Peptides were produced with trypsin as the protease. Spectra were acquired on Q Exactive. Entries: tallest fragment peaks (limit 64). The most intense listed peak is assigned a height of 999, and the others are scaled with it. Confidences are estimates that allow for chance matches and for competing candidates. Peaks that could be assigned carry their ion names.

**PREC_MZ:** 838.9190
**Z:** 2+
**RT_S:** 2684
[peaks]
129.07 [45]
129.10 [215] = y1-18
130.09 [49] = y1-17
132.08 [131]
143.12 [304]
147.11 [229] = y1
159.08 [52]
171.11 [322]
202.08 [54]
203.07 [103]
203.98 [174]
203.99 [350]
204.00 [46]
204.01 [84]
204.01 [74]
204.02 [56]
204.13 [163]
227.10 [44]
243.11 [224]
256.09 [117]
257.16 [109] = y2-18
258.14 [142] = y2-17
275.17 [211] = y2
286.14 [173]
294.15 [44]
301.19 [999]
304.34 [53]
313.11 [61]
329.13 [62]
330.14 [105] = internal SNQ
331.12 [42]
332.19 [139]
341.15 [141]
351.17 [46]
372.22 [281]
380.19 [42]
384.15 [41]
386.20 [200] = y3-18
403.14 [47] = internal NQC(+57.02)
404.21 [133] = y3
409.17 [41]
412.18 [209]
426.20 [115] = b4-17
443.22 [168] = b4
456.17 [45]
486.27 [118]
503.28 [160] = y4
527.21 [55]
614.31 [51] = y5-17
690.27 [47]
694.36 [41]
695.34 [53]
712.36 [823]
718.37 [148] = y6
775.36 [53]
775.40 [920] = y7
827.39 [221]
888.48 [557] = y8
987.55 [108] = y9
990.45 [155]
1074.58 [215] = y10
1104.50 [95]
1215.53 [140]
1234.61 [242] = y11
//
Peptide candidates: {"LSNQC(+57.02)SVIGSQVEQK": 0.99}
Elemental formula: C68H117N21O26S; Calculated monoisotopic mass: 1675.8199 Da; Precursor mass error: +2.1 ppm; Bond coverage: 10 of 14; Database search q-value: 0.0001; Order taken from the database: L1-Q4, S10-Q11